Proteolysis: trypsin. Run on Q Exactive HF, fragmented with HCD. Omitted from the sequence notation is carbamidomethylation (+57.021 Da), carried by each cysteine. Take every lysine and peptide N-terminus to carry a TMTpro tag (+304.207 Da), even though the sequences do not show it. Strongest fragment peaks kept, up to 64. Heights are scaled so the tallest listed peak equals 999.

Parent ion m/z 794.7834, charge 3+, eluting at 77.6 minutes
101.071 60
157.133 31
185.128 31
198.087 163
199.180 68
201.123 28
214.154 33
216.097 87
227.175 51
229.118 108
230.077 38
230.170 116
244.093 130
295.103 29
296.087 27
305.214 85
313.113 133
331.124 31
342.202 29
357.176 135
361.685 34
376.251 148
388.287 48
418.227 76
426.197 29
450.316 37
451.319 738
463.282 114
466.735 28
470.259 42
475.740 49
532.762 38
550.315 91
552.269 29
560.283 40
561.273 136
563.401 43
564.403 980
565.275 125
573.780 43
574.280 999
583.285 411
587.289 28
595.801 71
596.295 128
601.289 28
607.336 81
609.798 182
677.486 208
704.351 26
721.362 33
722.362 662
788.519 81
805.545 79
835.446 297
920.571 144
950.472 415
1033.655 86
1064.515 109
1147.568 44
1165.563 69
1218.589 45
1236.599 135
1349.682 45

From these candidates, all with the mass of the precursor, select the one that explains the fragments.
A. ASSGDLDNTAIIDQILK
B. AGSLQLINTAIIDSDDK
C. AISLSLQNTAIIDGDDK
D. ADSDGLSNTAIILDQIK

Candidate A. b and y ions matched to peaks: 17 for A, 2 for B, 2 for C and 10 for D.

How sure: 0.99
Labelled peaks:
y1 451.319
y2 564.403
y3 677.486
y4 805.545
y5 920.571
y6 1033.655
b1 376.251
b2 463.282
b3 550.315
b4 607.336
b5 722.362
b6 835.446
b7 950.472
b8 1064.515
b9 1165.563
b10 1236.599
b11 1349.682
y4-NH3 788.519
b5-H2O 704.351
b10-H2O 1218.589
internal AI-CO 157.133
internal AI 185.128
internal NT-H2O 198.087
internal II-CO 199.180
internal DL-CO 201.123
internal NT 216.097
internal II 227.175
internal DL 229.118
internal DN 230.077
internal DQ 244.093
internal DNT-H2O 313.113
internal DNT 331.124
internal IID 342.202
internal IDQ 357.176
internal IIDQ 470.259
imm. Q 101.071
cleaved tag 305.214